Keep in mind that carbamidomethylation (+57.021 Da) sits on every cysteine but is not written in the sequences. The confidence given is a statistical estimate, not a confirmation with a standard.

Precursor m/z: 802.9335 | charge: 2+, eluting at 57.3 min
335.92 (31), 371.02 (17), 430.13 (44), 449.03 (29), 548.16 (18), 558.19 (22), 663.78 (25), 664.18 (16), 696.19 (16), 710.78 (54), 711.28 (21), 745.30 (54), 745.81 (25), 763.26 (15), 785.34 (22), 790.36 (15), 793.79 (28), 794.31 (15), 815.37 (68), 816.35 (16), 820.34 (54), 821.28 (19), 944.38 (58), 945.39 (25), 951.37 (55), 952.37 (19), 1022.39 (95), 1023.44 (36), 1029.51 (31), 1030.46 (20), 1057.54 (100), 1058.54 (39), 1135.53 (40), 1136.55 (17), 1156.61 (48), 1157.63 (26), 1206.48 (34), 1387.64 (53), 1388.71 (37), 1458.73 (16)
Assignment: DYGLVLEGTVKPDAK
Confidence: 90%
Modifications: none; Formula: C72H117N17O24; Theoretical neutral mass: 1603.8457 Da; Matched intensity: 58%; Observed mass: 1603.852 Da; Stretches of unproven order: G8-V10, P12-D13
Fragment ions:
335.92 31 b(3)
371.02 17 unassigned
430.13 44 y(4)
449.03 29 b(4)
548.16 18 b(5)
558.19 22 y(5)
663.78 25 y(13)^2
664.18 16 unassigned
696.19 16 unassigned
710.78 54 unassigned
711.28 21 unassigned
745.30 54 y(14)^2
745.81 25 unassigned
763.26 15 unassigned
785.34 22 unassigned
790.36 15 b(7)
793.79 28 parent-18^2
794.31 15 unassigned
815.37 68 y(8)
816.35 16 y(8) iso1
820.34 54 unassigned
821.28 19 unassigned
944.38 58 y(9)
945.39 25 y(9) iso1
951.37 55 unassigned
952.37 19 unassigned
1022.39 95 unassigned
1023.44 36 unassigned
1029.51 31 b(10)-18
1030.46 20 b(10)-18 iso1
1057.54 100 y(10)
1058.54 39 y(10) iso1
1135.53 40 unassigned
1136.55 17 unassigned
1156.61 48 y(11)
1157.63 26 y(11) iso1
1206.48 34 unassigned
1387.64 53 b(13)
1388.71 37 b(13) iso1
1458.73 16 b(14)

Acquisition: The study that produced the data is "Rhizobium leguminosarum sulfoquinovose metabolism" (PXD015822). Material from Rhizobium cf. leguminosarum was analysed. Conditions of this sample: material: whole cell lysate; treatment: sulfoquinovose. Protein cleavage by trypsin. Fragment spectra were generated by CID and measured on LTQ Orbitrap Elite. Fragment m/z values are accurate only to about 0.5.